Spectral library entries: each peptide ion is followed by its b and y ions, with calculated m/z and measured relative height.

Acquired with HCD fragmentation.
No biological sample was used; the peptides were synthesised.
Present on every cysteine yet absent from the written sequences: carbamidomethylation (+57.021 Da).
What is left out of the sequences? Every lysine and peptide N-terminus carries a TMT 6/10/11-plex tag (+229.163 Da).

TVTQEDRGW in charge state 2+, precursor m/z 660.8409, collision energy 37
MZ 205.097 INT 220 = y1
MZ 262.119 INT 390 = y2
MZ 331.218 INT 579 = b1
MZ 418.220 INT 999 = y3
MZ 430.286 INT 480 = b2
MZ 530.285 INT 629 = b7²⁺
MZ 531.334 INT 310 = b3
MZ 533.247 INT 549 = y4
MZ 558.796 INT 190 = b8²⁺
MZ 659.393 INT 300 = b4
MZ 662.289 INT 70 = y5
MZ 788.435 INT 340 = b5
MZ 790.348 INT 70 = y6
MZ 891.396 INT 220 = y7
MZ 903.462 INT 400 = b6
MZ 990.464 INT 180 = y8

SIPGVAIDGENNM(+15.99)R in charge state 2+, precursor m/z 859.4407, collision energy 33
MZ 175.119 INT 80 = y1
MZ 317.202 INT 759 = b1
MZ 430.286 INT 999 = b2
MZ 527.339 INT 10 = b3
MZ 550.240 INT 40 = y4
MZ 584.361 INT 70 = b4
MZ 644.801 INT 40 = y12²⁺
MZ 683.429 INT 140 = b5
MZ 736.304 INT 210 = y6
MZ 754.466 INT 120 = b6
MZ 851.331 INT 20 = y7
MZ 867.550 INT 70 = b7
MZ 964.415 INT 10 = y8
MZ 982.577 INT 220 = b8
MZ 1035.452 INT 30 = y9
MZ 1168.641 INT 30 = b10
MZ 1191.542 INT 10 = y11
MZ 1288.595 INT 100 = y12

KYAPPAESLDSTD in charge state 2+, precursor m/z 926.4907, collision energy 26
MZ 235.092 INT 42 = y2
MZ 322.124 INT 21 = y3
MZ 437.151 INT 11 = y4
MZ 543.839 INT 63 = b6²⁺
MZ 550.235 INT 21 = y5
MZ 587.428 INT 74 = b1
MZ 608.361 INT 263 = b7²⁺
MZ 637.268 INT 21 = y6
MZ 651.877 INT 263 = b8²⁺
MZ 708.419 INT 242 = b9²⁺
MZ 750.491 INT 95 = b2
MZ 765.932 INT 999 = b10²⁺
MZ 809.448 INT 421 = b11²⁺
MZ 821.529 INT 568 = b3
MZ 859.972 INT 263 = b12²⁺
MZ 934.400 INT 32 = y9
MZ 1031.453 INT 305 = y10
MZ 1086.671 INT 32 = b6
MZ 1102.490 INT 21 = y11
MZ 1215.714 INT 63 = b7
MZ 1302.746 INT 21 = b8
MZ 1415.830 INT 21 = b9

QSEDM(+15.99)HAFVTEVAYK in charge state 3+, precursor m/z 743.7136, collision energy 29
MZ 376.276 INT 480 = y1
MZ 487.216 INT 599 = b6²⁺
MZ 522.734 INT 799 = b7²⁺
MZ 539.339 INT 470 = y2
MZ 596.269 INT 999 = b8²⁺
MZ 610.376 INT 789 = y3
MZ 645.803 INT 699 = b9²⁺
MZ 689.330 INT 270 = b4
MZ 696.327 INT 140 = b10²⁺
MZ 709.445 INT 420 = y4
MZ 760.848 INT 500 = b11²⁺
MZ 810.382 INT 390 = b12²⁺
MZ 836.366 INT 110 = b5
MZ 838.487 INT 100 = y5
MZ 845.901 INT 140 = b13²⁺
MZ 939.535 INT 699 = y6
MZ 1038.603 INT 380 = y7
MZ 1185.672 INT 340 = y8

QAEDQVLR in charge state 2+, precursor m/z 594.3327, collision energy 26
MZ 175.119 INT 300 = y1
MZ 358.229 INT 140 = b1
MZ 515.330 INT 969 = y4
MZ 558.308 INT 190 = b3
MZ 630.357 INT 180 = y5
MZ 673.335 INT 999 = b4
MZ 801.394 INT 110 = b5
MZ 830.437 INT 200 = y7
MZ 900.462 INT 190 = b6
MZ 1013.547 INT 230 = b7

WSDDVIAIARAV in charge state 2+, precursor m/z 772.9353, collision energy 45
MZ 118.086 INT 30 = y1
MZ 189.123 INT 40 = y2
MZ 345.224 INT 90 = y3
MZ 416.262 INT 260 = y4
MZ 503.282 INT 50 = b2
MZ 529.346 INT 50 = y5
MZ 600.383 INT 80 = y6
MZ 618.308 INT 220 = b3
MZ 713.467 INT 180 = y7
MZ 733.335 INT 999 = b4
MZ 812.535 INT 330 = y8
MZ 832.404 INT 649 = b5
MZ 927.562 INT 200 = y9
MZ 945.488 INT 300 = b6
MZ 1016.525 INT 170 = b7
MZ 1129.621 INT 110 = y11

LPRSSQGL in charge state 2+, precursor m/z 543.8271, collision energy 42
MZ 132.102 INT 250 = y1
MZ 189.123 INT 210 = y2
MZ 317.182 INT 30 = y3
MZ 342.224 INT 50 = b4²⁺
MZ 343.254 INT 999 = b1
MZ 385.740 INT 70 = b5²⁺
MZ 440.307 INT 30 = b2
MZ 449.769 INT 100 = b6²⁺
MZ 478.280 INT 130 = b7²⁺
MZ 491.246 INT 10 = y5
MZ 596.408 INT 20 = b3
MZ 647.347 INT 30 = y6
MZ 744.400 INT 599 = y7
MZ 770.472 INT 50 = b5

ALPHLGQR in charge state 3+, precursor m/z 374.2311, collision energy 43
MZ 175.119 INT 310 = y1
MZ 301.207 INT 999 = b1
MZ 303.178 INT 20 = y2
MZ 305.675 INT 40 = y5²⁺
MZ 324.705 INT 20 = b4²⁺
MZ 360.199 INT 210 = y3
MZ 414.291 INT 969 = b2
MZ 473.283 INT 180 = y4
MZ 511.344 INT 30 = b3
MZ 610.342 INT 30 = y5
MZ 707.395 INT 10 = y6

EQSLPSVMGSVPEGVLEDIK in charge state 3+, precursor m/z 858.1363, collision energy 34
MZ 376.276 INT 320 = y1
MZ 489.360 INT 350 = y2
MZ 574.303 INT 40 = b3
MZ 604.387 INT 210 = y3
MZ 614.853 INT 460 = y9²⁺
MZ 687.387 INT 739 = b4
MZ 733.429 INT 290 = y4
MZ 846.513 INT 330 = y5
MZ 871.472 INT 160 = b6
MZ 945.582 INT 60 = y6
MZ 970.541 INT 380 = b7
MZ 1002.603 INT 120 = y7
MZ 1228.699 INT 999 = y9
MZ 1245.635 INT 140 = b10
MZ 1344.703 INT 190 = b11

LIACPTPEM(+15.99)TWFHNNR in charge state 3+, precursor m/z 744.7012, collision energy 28
MZ 175.119 INT 70 = y1
MZ 270.635 INT 120 = y4²⁺
MZ 289.162 INT 80 = y2
MZ 343.254 INT 230 = b1
MZ 344.170 INT 60 = y5²⁺
MZ 403.205 INT 260 = y3
MZ 437.209 INT 90 = y6²⁺
MZ 456.338 INT 200 = b2
MZ 487.733 INT 70 = y7²⁺
MZ 527.375 INT 500 = b3
MZ 540.264 INT 390 = y4
MZ 561.251 INT 150 = y8²⁺
MZ 625.772 INT 30 = y9²⁺
MZ 674.299 INT 999 = y10²⁺
MZ 724.822 INT 10 = y11²⁺
MZ 773.349 INT 90 = y12²⁺
MZ 784.459 INT 20 = b5
MZ 853.364 INT 20 = y13²⁺
MZ 873.411 INT 190 = y6
MZ 885.507 INT 759 = b6
MZ 945.425 INT 10 = y15²⁺
MZ 972.471 INT 10 = b14²⁺
MZ 974.459 INT 160 = y7
MZ 1029.492 INT 20 = b15²⁺
MZ 1111.602 INT 50 = b8
MZ 1121.495 INT 60 = y8
MZ 1250.537 INT 30 = y9
MZ 1347.590 INT 260 = y10
MZ 1359.685 INT 20 = b10